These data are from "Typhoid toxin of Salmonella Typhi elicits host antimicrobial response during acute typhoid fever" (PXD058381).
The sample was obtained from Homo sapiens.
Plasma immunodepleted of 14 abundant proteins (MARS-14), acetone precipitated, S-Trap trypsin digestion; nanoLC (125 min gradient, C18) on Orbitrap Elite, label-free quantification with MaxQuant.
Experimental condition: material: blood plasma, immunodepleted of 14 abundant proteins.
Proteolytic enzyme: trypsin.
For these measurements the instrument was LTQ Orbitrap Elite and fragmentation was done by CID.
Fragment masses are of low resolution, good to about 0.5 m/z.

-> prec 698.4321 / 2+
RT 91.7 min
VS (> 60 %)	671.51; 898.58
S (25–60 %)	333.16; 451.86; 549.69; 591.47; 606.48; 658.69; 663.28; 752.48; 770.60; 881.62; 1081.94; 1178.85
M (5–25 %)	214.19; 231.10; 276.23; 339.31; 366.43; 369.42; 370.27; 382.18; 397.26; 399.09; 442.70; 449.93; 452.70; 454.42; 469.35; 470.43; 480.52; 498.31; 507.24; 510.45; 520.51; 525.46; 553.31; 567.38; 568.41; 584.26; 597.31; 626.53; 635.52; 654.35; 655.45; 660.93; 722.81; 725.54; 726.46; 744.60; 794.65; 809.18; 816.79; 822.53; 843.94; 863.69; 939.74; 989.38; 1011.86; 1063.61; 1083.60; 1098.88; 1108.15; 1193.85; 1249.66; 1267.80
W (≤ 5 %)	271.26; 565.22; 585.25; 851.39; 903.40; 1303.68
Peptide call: ALLSLQVPLKDAK (very strong, 99%)
Chemical formula: C64H114N16O18
Monoisotopic mass: 1394.8497 Da
Precursor error: -0.0 ppm
Explained intensity: 49%
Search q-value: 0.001
Termini: one end was not made by the enzyme
Order not shown by the fragments: L9-K10, A12-K13
Assigned peaks: 333.16 is y3 +DAK, 671.51 is y6 +PLK, 770.60 is y7 +V, 898.58 is y8 +Q, 449.93 is y8^2, 1011.86 is y9 +L, 1098.88 is y10 +S, 549.69 is y10^2, 606.48 is y11^2 +L, 663.28 is y12^2 +L, 498.31 is b5, 626.53 is b6 +Q, 725.54 is b7 +V, 822.53 is b8 +P, 1178.85 is b11 +LKD, 881.62 is y8-NH3, 1193.85 is y11-H2O, 480.52 is b5-H2O, 470.43 is a5, 794.65 is a8